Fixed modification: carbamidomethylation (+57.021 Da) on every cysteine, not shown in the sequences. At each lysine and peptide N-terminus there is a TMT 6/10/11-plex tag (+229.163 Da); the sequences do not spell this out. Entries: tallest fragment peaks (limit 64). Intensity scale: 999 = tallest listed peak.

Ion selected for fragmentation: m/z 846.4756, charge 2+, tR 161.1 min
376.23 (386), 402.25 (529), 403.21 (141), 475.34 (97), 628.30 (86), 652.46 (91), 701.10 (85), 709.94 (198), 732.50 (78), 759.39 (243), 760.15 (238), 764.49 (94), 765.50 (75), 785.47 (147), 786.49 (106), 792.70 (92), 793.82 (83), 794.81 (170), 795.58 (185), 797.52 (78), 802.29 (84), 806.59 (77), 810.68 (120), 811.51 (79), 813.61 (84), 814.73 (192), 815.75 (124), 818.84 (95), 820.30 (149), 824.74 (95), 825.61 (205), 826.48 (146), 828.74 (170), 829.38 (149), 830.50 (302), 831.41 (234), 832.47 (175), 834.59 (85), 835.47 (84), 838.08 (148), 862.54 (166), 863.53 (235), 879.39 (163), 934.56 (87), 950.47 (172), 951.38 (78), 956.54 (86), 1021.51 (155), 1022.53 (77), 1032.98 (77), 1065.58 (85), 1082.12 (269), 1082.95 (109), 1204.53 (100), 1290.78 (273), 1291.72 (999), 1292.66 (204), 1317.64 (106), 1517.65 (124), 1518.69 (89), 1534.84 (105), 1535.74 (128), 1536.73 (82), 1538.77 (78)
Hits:
1. GDPEMAPLYLK | 0.99
Modifications: only the fixed ones; Molecular formula: C72[13C]8H128N14[15N]2O21S; Theoretical neutral mass: 1690.9370 Da; Precursor mass error: -0.2 ppm; Matched intensity: 23%; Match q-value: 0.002; Protein's organism: Mus musculus; Order not shown by the fragments: G1-D2, P3-E4, Y9-L10
Matched peaks: 376.23 -> y1, 652.46 -> y3, 765.50 -> y4, 862.54 -> y5, 1290.78 -> y9, 402.25 -> b2, 628.30 -> b4, 759.39 -> b5, 830.50 -> b6, 403.21 -> b2 isotope

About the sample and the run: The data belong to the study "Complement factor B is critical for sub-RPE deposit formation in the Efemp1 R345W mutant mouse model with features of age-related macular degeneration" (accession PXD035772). Species sampled: Mus musculus. Whole eyes minus lens; reduction, alkylation, ethanol-chloroform precipitation, trypsin digestion, TMT11 labelling, pooled, high-pH reversed-phase fractionation into 12 fractions, SPS-MS3 on Orbitrap Fusion Lumos. Digestion of the proteins employed trypsin. Spectra were recorded on Orbitrap Fusion Lumos using CID fragmentation. Fragments were measured at unit resolution, so match them within 0.5 m/z.